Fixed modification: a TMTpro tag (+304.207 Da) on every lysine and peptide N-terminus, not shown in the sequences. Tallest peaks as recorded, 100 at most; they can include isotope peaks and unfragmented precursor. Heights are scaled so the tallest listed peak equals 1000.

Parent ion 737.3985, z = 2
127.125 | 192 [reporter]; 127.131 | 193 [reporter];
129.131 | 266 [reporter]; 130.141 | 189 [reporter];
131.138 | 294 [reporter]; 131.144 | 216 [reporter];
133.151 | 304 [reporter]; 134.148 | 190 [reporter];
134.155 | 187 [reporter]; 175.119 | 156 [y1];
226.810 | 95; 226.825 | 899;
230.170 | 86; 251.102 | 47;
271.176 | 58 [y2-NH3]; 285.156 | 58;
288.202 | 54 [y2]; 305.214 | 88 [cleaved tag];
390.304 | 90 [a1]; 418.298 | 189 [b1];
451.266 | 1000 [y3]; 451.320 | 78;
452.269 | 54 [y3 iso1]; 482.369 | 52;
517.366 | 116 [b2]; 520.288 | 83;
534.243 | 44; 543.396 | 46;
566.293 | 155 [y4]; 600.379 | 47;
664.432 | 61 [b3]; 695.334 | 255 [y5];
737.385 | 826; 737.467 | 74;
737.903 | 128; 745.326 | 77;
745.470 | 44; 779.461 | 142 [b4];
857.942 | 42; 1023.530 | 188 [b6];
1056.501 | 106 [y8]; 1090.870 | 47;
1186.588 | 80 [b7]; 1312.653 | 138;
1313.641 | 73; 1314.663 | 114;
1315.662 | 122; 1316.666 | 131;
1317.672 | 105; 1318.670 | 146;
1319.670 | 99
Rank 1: IVFDEN(+0.98)YIR (99%)
Elemental formula: C62[13C]7H105N13[15N]2O20; Monoisotopic mass: 1472.7836 Da; Error: -0.8 ppm; Cleavages seen: 8 of 8; Protein match: Cytochrome c oxidase subunit 2 (ctaC, Q6MR15); Residues: 268-276; Neutral mass: 1472.782 Da; Order taken from the database: none

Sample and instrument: Proteolysis: trypsin. Instrument | Orbitrap Fusion Lumos.